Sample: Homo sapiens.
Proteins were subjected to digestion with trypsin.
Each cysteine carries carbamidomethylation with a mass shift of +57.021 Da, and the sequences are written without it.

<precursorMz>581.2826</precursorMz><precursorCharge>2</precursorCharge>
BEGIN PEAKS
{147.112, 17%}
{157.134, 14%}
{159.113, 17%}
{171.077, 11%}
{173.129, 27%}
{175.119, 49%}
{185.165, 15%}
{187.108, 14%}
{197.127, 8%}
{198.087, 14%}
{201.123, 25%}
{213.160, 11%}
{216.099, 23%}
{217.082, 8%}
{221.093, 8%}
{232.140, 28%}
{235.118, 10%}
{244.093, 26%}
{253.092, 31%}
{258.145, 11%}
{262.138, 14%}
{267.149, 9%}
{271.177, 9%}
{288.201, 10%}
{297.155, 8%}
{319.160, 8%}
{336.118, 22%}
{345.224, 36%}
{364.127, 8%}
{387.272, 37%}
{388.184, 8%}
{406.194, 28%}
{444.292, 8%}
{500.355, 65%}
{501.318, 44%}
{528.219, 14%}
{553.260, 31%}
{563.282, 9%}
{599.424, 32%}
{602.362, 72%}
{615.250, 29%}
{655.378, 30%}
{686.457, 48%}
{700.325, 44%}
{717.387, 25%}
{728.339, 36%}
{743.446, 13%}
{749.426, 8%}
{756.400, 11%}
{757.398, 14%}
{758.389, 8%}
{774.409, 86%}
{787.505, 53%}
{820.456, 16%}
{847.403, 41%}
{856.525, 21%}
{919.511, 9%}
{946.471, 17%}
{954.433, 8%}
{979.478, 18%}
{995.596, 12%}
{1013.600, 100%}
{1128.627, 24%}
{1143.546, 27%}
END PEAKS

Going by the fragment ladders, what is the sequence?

The precursor is at m/z 581.2826, its charge is 2+, and its neutral mass is 1160.551 Da.

Starting from water plus a proton (19.018), the y series reads from the C-terminus:
y1 147.112: +128.094 = K
y2 262.138: +115.026 = D
y3 319.160: +57.022 = G
y4 406.194: +87.034 = S
y5 553.260: +147.066 = F
y6 700.325: +147.065 = F
y7 847.403: +147.078 = F
y8 946.471: +99.068 = V
Mass difference, last y ion to MH+: 215.09 = a gap consistent with N + T, or Q + S

Sequence with mass gaps: [215.09]VFFFSGDK.

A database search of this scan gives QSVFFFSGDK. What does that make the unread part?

215.09 Da is QS, whose residues add up to 215.091.
The whole peptide comes to 1160.550 Da, against 1160.551 measured.

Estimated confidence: 99%
Fragment ions:
700.325 y6
847.403 y7
553.260 y5
406.194 y4
216.099 b2
946.471 y8
147.112 y1
262.138 y2
198.087 b2-H2O
319.160 y3
388.184 y4-H2O
297.155 b3-H2O